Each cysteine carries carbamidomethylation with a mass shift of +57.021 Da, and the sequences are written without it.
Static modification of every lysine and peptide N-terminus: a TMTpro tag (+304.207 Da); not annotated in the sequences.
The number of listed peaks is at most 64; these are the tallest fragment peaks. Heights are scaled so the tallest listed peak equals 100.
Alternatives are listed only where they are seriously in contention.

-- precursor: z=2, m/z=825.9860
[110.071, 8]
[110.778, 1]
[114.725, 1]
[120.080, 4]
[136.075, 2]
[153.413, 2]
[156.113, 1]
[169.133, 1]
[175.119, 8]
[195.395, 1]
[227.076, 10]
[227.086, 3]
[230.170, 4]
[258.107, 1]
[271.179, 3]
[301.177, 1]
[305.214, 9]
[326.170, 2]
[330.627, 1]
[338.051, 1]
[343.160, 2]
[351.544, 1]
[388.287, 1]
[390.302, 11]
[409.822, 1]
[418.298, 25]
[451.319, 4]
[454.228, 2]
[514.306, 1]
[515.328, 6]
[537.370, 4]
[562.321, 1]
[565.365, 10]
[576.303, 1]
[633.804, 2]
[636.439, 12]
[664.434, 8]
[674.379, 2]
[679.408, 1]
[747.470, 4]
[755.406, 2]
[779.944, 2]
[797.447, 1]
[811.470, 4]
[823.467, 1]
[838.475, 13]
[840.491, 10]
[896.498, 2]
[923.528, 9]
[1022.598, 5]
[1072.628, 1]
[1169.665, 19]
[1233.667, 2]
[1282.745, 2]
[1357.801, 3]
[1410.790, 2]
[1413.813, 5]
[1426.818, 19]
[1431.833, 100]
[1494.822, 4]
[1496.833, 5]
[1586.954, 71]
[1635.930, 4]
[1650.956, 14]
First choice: IFVM[Oxidation]PVEQVIR, 98%
Mods: oxidation on M4; Molecular formula: C70[13C]7H128N16[15N]2O19S; Mass error: +4.5 ppm; Matched intensity: 37%; Backbone bonds with an ion: 6 of 10; Residues the ladder does not order: P5-E7, Q8-I10
Labelled peaks: 175.119 y1, 515.328 y4, 840.491 y7, 1233.667 y10, 418.298 b1, 565.365 b2, 664.434 b3, 811.470 b4, 271.179 y2-NH3, 823.467 y7-NH3, 923.528 y8-CH4SO, 1022.598 y9-CH4SO, 1169.665 y10-CH4SO, 747.470 b4-CH4SO, 1072.628 b7-CH4SO, 390.302 a1, 537.370 a2, 636.439 a3, 1650.956 precursor, 326.170 internal PVE, 454.228 internal PVEQ, 120.080 imm(F), 305.214 whole tag

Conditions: The peptides come from proteins digested with trypsin. The measurements were made on Orbitrap Exploris 480. Processing: isotope clusters collapsed and converted to charge 1; other peaks left as measured.